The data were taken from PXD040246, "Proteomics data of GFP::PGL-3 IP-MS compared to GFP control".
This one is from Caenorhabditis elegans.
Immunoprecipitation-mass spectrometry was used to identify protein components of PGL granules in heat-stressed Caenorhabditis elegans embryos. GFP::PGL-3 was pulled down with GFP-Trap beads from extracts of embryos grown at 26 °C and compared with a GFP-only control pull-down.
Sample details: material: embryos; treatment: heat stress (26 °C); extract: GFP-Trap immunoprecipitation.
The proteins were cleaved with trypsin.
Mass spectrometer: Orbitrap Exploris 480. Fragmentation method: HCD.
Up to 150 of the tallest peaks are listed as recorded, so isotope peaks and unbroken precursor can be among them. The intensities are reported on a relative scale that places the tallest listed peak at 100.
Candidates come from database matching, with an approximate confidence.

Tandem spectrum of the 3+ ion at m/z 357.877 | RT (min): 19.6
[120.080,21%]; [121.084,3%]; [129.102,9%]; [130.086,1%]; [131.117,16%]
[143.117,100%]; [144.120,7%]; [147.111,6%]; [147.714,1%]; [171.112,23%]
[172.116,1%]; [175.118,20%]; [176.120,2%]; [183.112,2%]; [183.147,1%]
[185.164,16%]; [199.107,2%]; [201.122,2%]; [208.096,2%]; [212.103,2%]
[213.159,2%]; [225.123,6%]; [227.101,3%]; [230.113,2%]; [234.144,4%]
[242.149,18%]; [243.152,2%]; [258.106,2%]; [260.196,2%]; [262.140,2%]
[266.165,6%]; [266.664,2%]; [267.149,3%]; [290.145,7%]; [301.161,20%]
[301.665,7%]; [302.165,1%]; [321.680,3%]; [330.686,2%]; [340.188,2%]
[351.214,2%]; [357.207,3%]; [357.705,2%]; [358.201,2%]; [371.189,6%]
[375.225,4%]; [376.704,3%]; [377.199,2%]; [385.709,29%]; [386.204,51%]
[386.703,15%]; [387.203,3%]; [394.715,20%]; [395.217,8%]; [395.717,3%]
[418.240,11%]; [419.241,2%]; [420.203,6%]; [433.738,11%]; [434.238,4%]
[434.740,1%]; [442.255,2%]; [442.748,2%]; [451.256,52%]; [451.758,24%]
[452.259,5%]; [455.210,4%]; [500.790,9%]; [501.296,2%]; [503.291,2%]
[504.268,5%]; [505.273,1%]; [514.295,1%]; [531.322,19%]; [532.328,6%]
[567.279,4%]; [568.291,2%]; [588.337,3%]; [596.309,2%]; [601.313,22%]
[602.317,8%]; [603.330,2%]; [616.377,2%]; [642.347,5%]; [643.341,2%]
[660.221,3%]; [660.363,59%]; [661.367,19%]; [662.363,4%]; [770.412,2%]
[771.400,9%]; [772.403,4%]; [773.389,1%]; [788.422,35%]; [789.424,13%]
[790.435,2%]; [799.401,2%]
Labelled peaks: {"175.12": "y1 +R", "290.15": "y2 +D", "418.24": "y3 +K", "531.32": "y4 +L", "266.17": "y4++", "660.36": "y5 +E", "330.69": "y5++", "788.42": "y6 +Q", "394.72": "y6++", "451.26": "y7++ +I", "500.79": "y8++ +V", "171.11": "b2 +AV", "514.30": "y4-NH3", "642.35": "y5-H2O", "643.34": "y5-NH3", "321.68": "y5-H2O++", "770.41": "y6-H2O", "771.40": "y6-NH3", "385.71": "y6-H2O++", "386.20": "y6-NH3++", "442.26": "y7-H2O++", "143.12": "a2", "185.16": "int VI-CO", "213.16": "int VI", "230.11": "int QE-CO", "242.15": "int IQ", "258.11": "int QE", "371.19": "int IQE", "144.12": "a2 13C", "172.12": "b2 13C", "176.12": "y1 13C", "243.15": "int IQ 13C", "266.66": "y4++ 13C", "386.70": "y6-NH3++ 13C", "387.20": "y6-NH3++ 13C2", "395.22": "y6++ 13C", "395.72": "y6++ 13C2", "419.24": "y3 13C", "451.76": "y7++ 13C", "452.26": "y7++ 13C2", "501.30": "y8++ 13C", "532.33": "y4 13C", "661.37": "y5 13C", "772.40": "y6-NH3 13C", "789.42": "y6 13C"}
Top candidate: AVIQELKDR (99%)
PTMs: none
Backbone bonds with an ion: 8 of 8
Protein: Regulator of spindle assembly protein 2 (rsa-2, G5EFV3)
Location: 306-314
Species: Caenorhabditis elegans
Neutral mass: 1070.609 Da
Order not shown by the fragments: none